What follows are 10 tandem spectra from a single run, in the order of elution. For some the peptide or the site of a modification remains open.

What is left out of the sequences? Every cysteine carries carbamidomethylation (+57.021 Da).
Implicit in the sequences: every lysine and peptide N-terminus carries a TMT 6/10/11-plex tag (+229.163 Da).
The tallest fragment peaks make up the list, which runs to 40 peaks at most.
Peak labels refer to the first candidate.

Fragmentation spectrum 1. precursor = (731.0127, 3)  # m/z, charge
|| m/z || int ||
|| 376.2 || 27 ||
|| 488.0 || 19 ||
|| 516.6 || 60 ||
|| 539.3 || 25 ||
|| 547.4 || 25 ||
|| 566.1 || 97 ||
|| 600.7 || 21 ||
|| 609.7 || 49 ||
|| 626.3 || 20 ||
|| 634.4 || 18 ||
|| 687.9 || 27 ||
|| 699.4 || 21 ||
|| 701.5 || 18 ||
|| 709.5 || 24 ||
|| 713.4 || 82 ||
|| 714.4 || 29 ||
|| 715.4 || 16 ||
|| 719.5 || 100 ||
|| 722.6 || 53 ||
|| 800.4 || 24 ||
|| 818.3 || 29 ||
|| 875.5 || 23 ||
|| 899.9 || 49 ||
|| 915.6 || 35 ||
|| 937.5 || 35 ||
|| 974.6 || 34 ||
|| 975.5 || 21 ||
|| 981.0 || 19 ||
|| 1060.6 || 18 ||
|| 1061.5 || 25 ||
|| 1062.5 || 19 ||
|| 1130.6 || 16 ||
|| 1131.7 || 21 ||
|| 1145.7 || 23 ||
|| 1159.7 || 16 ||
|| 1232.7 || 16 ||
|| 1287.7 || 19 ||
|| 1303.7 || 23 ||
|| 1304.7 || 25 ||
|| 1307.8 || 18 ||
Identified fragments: none
Match: no peptide assigned
Observed mass: 2190.016 Da

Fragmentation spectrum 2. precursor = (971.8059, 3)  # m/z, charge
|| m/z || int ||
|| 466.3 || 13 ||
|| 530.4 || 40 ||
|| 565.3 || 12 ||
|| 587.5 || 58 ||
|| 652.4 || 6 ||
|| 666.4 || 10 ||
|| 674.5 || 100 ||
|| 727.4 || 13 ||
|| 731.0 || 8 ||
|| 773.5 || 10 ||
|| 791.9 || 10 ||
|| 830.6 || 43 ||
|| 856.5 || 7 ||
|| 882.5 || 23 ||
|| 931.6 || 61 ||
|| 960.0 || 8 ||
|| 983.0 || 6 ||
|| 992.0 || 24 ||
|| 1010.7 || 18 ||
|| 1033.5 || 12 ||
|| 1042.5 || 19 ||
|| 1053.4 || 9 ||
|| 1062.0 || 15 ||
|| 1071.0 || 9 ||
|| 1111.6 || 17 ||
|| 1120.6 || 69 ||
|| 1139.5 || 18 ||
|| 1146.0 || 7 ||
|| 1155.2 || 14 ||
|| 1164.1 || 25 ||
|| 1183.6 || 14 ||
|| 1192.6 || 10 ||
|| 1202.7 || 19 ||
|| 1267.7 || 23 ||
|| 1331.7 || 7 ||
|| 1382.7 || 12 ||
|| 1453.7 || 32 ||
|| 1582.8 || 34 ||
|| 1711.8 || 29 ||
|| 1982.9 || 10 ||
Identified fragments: none
Match: none found
Observed mass: 2912.396 Da

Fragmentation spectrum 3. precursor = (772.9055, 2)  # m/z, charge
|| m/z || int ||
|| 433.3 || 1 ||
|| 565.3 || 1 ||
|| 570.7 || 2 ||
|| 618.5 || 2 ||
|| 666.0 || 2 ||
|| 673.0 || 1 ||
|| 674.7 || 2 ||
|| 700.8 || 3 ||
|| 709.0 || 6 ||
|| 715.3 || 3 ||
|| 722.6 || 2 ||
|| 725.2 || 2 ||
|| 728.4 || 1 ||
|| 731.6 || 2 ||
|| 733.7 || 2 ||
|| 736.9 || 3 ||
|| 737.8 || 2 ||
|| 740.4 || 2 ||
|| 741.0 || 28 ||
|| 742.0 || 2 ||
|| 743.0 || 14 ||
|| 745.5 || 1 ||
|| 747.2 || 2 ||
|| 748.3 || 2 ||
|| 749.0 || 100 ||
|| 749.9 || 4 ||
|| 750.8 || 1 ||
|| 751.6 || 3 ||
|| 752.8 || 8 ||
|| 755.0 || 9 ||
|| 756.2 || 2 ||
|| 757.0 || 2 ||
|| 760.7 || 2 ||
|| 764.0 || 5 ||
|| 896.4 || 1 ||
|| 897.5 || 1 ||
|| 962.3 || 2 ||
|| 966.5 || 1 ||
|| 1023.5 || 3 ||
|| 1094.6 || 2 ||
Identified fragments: none
Match: no peptide assigned
Observed mass: 1543.796 Da

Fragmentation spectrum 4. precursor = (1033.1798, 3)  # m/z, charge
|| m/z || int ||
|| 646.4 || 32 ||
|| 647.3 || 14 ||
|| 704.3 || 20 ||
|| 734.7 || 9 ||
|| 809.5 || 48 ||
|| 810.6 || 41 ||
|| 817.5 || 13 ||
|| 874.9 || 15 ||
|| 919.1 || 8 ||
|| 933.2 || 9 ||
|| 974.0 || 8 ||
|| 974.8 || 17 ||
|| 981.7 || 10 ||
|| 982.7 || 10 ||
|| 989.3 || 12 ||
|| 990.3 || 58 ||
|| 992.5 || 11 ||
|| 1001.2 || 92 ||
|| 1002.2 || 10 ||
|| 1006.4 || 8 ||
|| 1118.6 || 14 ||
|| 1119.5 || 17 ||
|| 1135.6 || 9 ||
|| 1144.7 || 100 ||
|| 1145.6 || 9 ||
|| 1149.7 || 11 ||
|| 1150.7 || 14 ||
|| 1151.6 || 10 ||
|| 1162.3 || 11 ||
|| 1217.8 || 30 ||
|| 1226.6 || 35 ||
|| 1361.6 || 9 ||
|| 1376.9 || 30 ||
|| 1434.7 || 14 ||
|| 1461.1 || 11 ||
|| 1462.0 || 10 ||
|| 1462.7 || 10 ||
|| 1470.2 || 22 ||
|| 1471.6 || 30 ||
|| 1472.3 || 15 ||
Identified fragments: none
Match: no reliable match
Observed mass: 3096.518 Da

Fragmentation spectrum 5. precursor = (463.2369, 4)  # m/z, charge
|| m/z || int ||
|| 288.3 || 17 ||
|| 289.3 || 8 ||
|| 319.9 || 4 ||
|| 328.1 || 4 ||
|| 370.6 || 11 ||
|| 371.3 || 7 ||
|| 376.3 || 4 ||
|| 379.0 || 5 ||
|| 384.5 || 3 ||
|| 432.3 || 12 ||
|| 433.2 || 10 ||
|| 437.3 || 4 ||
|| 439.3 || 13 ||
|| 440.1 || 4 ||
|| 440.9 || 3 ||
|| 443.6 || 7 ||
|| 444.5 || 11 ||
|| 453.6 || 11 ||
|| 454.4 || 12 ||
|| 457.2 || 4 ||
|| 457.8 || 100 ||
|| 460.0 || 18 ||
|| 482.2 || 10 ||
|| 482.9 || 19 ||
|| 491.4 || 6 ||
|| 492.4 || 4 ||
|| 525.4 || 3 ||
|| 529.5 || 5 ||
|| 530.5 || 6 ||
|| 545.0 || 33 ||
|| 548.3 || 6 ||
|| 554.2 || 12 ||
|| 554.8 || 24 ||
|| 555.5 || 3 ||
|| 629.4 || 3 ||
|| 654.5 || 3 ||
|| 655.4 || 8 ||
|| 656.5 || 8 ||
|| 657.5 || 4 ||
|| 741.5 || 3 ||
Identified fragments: none
Match: no reliable match
Observed mass: 1848.918 Da

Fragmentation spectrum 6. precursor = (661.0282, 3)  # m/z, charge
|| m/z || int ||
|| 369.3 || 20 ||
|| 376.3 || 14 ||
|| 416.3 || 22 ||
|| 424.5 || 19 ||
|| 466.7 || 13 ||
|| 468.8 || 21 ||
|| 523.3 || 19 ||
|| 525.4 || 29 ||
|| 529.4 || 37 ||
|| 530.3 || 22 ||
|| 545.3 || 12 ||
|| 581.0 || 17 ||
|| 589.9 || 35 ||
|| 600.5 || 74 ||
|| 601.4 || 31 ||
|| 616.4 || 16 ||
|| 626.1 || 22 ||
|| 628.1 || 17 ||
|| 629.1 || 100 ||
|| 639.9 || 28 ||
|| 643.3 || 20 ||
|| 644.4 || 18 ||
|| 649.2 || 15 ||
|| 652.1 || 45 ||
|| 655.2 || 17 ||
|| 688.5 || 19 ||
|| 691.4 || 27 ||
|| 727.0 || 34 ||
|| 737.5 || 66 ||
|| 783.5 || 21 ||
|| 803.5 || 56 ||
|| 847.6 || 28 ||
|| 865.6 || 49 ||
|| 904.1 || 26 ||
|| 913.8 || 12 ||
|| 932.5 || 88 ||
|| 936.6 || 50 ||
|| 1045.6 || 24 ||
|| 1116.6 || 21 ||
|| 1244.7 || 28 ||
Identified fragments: none
Match: none found
Observed mass: 1980.063 Da

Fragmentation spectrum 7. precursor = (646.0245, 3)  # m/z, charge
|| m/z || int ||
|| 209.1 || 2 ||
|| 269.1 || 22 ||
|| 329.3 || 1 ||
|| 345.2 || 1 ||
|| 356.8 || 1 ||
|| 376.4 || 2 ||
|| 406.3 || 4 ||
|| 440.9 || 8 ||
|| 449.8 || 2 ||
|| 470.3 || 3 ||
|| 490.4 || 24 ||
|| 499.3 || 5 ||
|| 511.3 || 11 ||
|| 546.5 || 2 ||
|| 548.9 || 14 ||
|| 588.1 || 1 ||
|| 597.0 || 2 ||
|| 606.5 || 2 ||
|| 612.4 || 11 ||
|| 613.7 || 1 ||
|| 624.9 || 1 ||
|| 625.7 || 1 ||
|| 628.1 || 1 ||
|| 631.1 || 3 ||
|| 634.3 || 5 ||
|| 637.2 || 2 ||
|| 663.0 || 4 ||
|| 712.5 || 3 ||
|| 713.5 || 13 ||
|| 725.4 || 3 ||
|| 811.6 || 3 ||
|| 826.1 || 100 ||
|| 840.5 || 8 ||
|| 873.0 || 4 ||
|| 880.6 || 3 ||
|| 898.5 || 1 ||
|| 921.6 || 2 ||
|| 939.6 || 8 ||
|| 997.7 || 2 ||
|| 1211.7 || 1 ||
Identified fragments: none
Match: none found
Observed mass: 1935.052 Da

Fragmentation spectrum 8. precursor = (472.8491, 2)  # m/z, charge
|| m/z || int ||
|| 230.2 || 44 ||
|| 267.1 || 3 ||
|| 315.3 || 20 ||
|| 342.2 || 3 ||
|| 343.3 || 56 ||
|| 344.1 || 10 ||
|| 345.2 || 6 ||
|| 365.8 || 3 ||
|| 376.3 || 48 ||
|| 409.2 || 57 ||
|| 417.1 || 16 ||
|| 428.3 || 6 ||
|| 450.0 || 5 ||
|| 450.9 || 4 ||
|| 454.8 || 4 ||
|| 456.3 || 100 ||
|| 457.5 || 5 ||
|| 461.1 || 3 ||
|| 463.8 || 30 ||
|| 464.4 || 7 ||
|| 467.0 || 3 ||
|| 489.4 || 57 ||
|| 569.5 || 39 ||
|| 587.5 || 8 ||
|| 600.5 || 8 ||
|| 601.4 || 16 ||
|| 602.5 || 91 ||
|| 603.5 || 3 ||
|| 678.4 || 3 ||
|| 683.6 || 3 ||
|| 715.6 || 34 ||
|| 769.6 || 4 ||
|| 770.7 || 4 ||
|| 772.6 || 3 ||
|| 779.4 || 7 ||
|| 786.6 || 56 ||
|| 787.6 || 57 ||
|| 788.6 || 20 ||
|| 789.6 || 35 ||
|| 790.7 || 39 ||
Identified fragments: none
Match: unidentified
Observed mass: 943.684 Da

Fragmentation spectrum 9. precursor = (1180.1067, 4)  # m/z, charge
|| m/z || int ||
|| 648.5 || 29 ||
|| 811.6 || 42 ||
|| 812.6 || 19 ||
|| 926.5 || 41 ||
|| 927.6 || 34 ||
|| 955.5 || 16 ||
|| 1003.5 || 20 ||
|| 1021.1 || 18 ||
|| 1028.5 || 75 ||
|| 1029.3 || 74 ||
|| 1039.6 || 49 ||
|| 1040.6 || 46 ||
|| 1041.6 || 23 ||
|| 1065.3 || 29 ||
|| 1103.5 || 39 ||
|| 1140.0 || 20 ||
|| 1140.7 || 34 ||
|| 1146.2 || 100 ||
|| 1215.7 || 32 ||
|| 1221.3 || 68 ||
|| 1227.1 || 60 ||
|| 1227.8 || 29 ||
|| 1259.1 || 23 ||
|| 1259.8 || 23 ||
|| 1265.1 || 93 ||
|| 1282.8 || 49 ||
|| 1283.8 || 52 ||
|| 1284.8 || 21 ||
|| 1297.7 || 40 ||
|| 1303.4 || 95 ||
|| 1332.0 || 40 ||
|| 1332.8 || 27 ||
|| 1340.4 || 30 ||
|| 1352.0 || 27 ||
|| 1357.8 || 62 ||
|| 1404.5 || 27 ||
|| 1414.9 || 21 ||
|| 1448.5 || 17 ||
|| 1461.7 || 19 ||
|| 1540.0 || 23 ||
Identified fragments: none
Match: unknown
Observed mass: 4716.398 Da

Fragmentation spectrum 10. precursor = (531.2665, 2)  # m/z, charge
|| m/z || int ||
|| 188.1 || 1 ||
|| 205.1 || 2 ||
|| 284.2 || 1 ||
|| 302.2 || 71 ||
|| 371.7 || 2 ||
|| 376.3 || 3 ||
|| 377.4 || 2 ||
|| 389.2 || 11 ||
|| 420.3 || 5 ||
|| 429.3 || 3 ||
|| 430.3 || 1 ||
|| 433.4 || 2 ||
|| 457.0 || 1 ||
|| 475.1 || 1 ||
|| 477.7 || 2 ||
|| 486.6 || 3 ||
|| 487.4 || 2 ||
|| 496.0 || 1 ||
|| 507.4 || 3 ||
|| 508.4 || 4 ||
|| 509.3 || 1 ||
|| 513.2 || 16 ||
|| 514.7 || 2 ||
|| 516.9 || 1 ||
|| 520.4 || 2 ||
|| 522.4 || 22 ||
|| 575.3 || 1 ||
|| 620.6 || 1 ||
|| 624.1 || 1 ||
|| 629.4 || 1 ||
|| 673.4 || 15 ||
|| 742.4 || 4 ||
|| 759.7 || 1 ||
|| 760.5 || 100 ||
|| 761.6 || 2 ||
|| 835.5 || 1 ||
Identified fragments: none
Match: no confident match
Observed mass: 1060.518 Da

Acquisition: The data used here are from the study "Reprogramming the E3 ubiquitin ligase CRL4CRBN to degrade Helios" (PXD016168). Source organism: Homo sapiens. Recorded for this sample: run type: fraction series; strain: Jurkat; material: cells; health: T-cell acute lymphoblastic leukemia cell line; time: 4 hours; tmt channels: vehicle (DMSO) x3, ALV1 1 µM, ALV2 1 µM; fraction: 16. Digestion was done with trypsin. Run on Orbitrap Fusion Lumos, fragmented with CID. Fragment tolerance: 0.5 m/z.